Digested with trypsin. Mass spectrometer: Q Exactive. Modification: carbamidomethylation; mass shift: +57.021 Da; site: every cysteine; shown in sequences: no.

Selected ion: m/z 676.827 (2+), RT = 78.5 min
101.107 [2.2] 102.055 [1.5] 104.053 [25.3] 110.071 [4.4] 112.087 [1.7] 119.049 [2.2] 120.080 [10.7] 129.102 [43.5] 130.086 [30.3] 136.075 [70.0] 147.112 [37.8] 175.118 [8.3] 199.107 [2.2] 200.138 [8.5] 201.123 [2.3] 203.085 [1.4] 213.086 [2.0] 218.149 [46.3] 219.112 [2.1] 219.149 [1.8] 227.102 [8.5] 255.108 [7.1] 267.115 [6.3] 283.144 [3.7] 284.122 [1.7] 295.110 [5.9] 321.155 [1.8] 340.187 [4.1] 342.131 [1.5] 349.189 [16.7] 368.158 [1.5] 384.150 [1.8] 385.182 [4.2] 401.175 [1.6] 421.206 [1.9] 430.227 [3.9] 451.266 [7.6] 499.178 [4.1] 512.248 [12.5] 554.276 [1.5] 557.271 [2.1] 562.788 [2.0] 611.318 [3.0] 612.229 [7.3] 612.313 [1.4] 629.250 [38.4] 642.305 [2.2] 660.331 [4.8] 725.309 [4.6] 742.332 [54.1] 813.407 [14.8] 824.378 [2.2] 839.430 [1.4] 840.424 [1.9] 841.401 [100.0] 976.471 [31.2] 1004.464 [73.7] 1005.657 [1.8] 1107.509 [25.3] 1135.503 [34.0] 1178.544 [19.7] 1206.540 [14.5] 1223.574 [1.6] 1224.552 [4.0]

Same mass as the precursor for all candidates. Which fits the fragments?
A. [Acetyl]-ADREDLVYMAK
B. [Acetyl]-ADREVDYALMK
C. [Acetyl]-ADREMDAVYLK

Option A.

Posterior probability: 99%
Peaks accounted for:
  147.11 y1
  218.15 y2
  349.19 y3
  512.25 y4
  611.32 y5
  839.43 y7
  562.79 y9^2+
  385.18 b3
  629.25 b5
  742.33 b6
  841.40 b7
  421.21 b7^2+
  1004.46 b8
  1135.50 b9
  1206.54 b10
  129.10 y1-H2O
  130.09 y1-NH3
  200.14 y2-H2O
  201.12 y2-NH3
  554.28 y9-NH3^2+
  368.16 b3-NH3
  612.23 b5-NH3
  725.31 b6-NH3
  824.38 b7-NH3
  813.41 a7
  976.47 a8
  1107.51 a9
  1178.54 a10
  203.09 int. MA
  267.12 int. YM-CO
  295.11 int. YM
  401.18 int. DRE
  101.11 imm. K
  102.06 imm. E
  104.05 imm. M
  112.09 imm. R-NH3
  136.08 imm. Y